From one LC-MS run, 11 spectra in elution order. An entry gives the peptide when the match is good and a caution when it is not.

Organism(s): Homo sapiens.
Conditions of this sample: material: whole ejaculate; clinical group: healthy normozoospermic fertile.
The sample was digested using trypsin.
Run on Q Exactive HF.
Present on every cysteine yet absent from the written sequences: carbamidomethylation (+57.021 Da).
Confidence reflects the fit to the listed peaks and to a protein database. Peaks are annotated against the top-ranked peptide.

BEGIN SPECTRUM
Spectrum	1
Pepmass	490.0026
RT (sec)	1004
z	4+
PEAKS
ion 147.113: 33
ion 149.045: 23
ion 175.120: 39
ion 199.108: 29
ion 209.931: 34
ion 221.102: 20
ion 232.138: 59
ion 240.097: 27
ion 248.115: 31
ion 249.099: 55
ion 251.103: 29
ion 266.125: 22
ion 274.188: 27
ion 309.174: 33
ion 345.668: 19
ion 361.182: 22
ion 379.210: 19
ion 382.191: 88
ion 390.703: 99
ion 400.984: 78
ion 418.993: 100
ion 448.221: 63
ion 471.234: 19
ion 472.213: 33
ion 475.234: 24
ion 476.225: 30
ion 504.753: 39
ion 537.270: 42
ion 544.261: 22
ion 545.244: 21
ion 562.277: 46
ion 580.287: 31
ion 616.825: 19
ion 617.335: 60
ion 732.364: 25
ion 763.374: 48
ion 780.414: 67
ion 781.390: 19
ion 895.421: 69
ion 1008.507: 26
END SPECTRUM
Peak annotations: none
Proposed peptide: unassigned
Neutral mass: 1955.981 Da

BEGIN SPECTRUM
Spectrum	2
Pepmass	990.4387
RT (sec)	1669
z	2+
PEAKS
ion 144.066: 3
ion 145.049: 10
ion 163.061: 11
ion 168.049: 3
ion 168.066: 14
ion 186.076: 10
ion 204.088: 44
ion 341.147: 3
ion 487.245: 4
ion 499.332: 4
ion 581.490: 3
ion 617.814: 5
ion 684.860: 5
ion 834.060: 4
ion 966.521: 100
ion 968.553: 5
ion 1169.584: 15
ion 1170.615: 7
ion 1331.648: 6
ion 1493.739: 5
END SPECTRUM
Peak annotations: none
Proposed peptide: unidentified
Neutral mass: 1978.863 Da

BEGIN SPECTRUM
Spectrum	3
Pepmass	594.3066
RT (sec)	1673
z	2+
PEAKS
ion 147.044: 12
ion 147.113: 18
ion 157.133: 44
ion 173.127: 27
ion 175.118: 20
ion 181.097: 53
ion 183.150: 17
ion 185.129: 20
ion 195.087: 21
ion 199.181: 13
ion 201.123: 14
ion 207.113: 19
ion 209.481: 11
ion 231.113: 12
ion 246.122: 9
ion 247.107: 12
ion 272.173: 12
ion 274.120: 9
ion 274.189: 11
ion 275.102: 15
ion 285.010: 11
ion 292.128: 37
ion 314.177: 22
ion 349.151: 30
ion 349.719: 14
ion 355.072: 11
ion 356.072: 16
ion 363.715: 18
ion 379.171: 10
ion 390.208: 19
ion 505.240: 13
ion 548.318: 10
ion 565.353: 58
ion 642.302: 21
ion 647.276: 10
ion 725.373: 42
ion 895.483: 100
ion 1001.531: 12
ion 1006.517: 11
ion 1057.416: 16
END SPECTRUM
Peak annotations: none
Proposed peptide: unknown
Neutral mass: 1186.599 Da

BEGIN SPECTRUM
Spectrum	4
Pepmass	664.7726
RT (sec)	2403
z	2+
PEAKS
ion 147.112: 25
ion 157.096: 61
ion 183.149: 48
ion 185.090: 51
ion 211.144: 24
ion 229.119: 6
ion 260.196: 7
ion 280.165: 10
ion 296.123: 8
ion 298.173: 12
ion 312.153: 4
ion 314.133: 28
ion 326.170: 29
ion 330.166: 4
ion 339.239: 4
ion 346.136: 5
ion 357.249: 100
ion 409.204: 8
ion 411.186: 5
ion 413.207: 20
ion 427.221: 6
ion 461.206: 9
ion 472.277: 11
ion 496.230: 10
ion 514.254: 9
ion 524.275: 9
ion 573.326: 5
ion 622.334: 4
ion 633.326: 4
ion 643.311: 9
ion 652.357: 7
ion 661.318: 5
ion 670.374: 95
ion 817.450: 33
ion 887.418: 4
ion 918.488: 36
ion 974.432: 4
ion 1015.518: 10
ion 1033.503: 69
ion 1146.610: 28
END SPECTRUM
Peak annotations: none
Proposed peptide: no confident match
Neutral mass: 1327.531 Da

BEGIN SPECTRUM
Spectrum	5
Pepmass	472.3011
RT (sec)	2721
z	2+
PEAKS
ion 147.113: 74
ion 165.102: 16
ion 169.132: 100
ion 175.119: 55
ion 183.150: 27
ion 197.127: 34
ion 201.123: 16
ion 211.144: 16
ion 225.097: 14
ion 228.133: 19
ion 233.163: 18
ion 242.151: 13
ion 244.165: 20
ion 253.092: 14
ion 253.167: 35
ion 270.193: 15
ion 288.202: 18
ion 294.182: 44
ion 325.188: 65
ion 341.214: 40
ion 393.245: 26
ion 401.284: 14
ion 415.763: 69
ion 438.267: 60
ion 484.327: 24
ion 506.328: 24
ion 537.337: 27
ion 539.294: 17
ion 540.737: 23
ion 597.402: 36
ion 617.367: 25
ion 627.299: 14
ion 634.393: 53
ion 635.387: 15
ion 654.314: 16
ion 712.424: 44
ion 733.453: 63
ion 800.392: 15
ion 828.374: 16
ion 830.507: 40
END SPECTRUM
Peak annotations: none
Proposed peptide: unidentified
Neutral mass: 942.588 Da

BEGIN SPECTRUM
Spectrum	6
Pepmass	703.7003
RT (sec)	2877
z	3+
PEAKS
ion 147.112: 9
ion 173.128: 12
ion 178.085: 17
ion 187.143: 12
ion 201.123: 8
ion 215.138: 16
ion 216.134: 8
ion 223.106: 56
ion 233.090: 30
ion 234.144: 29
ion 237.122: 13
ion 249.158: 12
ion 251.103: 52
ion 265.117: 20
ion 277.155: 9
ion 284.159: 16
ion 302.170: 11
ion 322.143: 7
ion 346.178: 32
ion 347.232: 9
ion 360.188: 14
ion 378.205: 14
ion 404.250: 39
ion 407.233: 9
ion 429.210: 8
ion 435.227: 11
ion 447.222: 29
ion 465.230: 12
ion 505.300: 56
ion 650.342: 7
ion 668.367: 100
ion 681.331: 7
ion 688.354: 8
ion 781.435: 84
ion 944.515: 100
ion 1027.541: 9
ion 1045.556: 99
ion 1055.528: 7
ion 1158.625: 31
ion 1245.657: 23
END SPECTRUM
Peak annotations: none
Proposed peptide: no peptide assigned
Neutral mass: 2108.079 Da

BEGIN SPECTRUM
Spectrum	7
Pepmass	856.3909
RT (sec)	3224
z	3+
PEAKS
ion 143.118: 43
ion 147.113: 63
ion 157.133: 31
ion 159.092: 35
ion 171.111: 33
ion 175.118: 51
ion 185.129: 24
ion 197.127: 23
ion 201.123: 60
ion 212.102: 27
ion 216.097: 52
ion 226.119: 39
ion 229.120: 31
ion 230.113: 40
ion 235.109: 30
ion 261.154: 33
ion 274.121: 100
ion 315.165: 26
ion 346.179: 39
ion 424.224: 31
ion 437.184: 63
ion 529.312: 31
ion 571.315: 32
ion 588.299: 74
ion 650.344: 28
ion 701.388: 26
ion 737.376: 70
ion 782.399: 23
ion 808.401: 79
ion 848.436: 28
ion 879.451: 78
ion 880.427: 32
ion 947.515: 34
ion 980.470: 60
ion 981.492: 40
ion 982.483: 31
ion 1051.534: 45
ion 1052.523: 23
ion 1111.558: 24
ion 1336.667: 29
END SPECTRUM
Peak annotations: none
Proposed peptide: unassigned
Neutral mass: 2566.151 Da

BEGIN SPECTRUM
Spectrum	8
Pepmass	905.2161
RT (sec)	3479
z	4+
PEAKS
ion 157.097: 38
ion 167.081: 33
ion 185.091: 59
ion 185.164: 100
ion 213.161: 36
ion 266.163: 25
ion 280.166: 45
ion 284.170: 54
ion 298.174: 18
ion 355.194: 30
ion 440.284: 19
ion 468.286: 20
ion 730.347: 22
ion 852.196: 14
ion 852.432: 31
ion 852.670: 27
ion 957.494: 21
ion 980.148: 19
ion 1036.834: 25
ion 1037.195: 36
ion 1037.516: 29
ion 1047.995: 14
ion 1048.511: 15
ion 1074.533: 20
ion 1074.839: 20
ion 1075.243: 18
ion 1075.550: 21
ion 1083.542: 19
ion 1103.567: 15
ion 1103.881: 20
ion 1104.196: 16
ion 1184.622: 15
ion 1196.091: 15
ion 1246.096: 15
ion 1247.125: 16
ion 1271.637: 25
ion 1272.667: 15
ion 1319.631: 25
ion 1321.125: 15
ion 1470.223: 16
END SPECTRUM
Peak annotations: a2 = 185.164 | int PS = 185.091 | y2 = 284.170 | int LPS-H2O = 280.166 | int PS-CO = 157.097 | b2 = 213.161 | int PS-H2O = 167.081 | int PSLG = 355.194 | y11 = 1271.637 | y24²⁺ = 1319.631 | y29³⁺ = 1036.834 | y6 = 730.347 | y8 = 957.494 | y30³⁺ = 1074.533 | y27³⁺ = 980.148 | y20²⁺ = 1083.542 | int LPS = 298.174 | y10 = 1184.622 | y23²⁺ = 1246.096 | y31³⁺ = 1103.567 | y19²⁺ = 1047.995
Proposed peptide: VLPSLGISNVFTSHADLSGISNHSNIQVSEMVHK [highly likely]
Mods: none
Explained intensity: 62%
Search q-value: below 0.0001
Neutral mass: 3616.835 Da

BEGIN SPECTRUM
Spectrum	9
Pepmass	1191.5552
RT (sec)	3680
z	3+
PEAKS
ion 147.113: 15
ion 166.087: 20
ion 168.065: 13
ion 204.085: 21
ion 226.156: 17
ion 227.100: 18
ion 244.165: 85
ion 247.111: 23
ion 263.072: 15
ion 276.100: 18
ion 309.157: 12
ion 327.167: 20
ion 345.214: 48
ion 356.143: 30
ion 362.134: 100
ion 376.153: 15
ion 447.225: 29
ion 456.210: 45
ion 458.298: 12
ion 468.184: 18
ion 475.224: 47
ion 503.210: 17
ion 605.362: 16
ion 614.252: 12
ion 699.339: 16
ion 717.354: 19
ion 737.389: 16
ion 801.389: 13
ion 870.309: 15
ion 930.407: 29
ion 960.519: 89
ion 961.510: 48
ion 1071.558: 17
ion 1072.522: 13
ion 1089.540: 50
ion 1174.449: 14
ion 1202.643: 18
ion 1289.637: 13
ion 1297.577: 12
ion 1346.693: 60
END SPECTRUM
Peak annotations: none
Proposed peptide: no confident match
Neutral mass: 3571.644 Da

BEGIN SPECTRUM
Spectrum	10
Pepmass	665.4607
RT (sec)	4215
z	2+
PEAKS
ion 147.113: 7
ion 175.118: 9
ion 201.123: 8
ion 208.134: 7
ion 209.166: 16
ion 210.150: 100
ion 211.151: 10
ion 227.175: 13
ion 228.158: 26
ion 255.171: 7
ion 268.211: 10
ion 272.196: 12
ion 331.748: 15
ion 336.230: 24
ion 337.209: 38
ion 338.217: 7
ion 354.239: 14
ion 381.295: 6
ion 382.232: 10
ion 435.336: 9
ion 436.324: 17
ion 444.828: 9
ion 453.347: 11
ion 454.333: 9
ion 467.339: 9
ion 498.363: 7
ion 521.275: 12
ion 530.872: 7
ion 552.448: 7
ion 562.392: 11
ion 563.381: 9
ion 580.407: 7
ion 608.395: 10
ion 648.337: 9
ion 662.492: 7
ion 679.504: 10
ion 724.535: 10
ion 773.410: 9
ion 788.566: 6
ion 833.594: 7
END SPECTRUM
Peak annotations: none
Proposed peptide: unknown
Neutral mass: 1328.907 Da

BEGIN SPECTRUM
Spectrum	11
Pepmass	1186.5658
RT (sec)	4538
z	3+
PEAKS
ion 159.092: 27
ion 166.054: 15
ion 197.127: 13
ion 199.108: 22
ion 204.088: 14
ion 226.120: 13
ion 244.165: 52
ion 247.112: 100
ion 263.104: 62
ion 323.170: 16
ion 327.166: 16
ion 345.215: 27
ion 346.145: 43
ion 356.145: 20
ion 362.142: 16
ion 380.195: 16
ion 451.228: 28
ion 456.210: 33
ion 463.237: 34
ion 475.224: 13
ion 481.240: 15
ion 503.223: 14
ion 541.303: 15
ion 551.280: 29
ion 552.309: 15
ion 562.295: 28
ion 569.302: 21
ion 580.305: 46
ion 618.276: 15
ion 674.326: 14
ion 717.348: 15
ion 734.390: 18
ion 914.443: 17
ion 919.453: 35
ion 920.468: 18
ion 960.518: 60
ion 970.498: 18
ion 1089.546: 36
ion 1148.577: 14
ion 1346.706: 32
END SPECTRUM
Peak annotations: none
Proposed peptide: no reliable match
Neutral mass: 3556.676 Da